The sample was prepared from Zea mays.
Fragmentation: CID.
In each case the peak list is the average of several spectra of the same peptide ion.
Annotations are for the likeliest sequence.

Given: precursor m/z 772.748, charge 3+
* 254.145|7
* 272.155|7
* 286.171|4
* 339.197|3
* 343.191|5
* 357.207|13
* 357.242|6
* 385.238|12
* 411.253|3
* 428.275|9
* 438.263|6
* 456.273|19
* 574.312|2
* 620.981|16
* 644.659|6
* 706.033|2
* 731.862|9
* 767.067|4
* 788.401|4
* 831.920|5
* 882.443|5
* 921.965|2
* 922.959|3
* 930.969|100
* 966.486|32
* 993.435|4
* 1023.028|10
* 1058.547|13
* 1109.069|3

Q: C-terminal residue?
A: That is arginine (R).

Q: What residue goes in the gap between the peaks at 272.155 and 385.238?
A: gap=113.083; residue=leucine or isoleucine (L/I); residue mass=113.084

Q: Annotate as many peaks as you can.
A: y10++ at 574.312; y13++ at 731.862; y15++ at 831.920; y16++ at 882.443; y17++ at 930.969; y18++ at 966.486; y20++ at 1058.547; y20+++ at 706.033; y21++ at 1109.069; b3 at 272.155; b4 at 385.238; b5 at 456.273; b16++ at 788.401; b20++ at 1023.028; y17-H2O++ at 921.965; b3-H2O at 254.145; b5-H2O at 438.263; a4 at 357.242; a5 at 428.275; p-NH3+++ at 767.067; internal TAL at 286.171; internal TALA at 357.207

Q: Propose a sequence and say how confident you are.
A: VTALAPTSLGEEPHATVVDRPR (confident)